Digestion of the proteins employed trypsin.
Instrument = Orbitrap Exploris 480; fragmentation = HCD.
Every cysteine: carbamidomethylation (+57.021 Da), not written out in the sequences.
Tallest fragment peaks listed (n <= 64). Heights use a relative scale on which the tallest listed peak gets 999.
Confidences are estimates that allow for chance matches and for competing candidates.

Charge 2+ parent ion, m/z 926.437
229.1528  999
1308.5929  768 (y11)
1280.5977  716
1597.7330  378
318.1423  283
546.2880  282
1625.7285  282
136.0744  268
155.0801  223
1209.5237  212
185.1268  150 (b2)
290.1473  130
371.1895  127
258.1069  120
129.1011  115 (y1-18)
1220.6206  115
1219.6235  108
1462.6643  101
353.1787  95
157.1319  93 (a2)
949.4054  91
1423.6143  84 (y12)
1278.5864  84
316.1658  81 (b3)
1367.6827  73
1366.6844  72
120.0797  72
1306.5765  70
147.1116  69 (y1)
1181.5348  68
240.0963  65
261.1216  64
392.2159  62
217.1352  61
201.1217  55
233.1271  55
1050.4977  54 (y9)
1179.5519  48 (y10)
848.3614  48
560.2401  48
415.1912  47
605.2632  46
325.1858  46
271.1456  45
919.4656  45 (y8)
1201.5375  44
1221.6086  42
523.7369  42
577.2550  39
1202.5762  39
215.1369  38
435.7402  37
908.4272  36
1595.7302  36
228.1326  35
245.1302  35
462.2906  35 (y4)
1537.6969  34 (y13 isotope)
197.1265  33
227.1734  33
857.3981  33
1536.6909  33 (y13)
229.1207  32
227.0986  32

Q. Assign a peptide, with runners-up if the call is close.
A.
1. ALMLDEEMDENVTTIK | 0.99